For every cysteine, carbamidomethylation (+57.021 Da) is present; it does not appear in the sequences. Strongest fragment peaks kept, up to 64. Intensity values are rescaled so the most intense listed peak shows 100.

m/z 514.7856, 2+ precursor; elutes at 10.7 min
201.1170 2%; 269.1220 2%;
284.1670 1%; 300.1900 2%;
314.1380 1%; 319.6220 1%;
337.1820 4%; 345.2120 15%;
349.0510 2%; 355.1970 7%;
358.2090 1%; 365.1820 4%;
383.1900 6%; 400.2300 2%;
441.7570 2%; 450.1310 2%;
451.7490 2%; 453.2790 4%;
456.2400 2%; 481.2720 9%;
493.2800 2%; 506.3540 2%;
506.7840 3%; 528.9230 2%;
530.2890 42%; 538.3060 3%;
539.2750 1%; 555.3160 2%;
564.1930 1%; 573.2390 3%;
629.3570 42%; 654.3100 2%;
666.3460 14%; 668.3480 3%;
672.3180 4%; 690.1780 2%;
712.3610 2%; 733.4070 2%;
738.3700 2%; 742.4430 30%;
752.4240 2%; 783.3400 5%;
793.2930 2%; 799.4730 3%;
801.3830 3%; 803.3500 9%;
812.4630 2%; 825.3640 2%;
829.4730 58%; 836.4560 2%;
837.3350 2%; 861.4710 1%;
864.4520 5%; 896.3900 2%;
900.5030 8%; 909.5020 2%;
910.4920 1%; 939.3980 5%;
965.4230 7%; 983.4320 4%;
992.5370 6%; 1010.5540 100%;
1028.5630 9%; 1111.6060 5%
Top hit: QASLVGQPTK (0.99)
Chemical formula: C44H77N13O15; Bond coverage: 6 of 9; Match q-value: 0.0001; Source protein: Vacuolar proton pump subunit B (PDIGIT_LOCUS1284, A0A9W4U5X3); Order not shown by the fragments: G6-Q7, P8-K10
Fragment ions:
345.2120 y3+
530.2890 y5+
629.3570 y6+
742.4430 y7+
829.4730 y8+
900.5030 y9+
456.2400 y4-NH3+
441.7570 y9-H2O++
269.1220 b3-H2O+
383.1900 b4-NH3+
481.2720 b5-H2O+
539.2750 b6-NH3+
666.3460 b7-H2O+
864.4520 b9-H2O+
1028.5630 prec+
300.1900 int(SLV)

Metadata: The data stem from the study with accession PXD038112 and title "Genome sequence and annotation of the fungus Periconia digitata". The sample analysed here came from Periconia digitata. Recorded for this sample: strain: Y3 (CNCM I-4278); material: mycelium. The proteins had been digested by trypsin. Run on timsTOF Pro.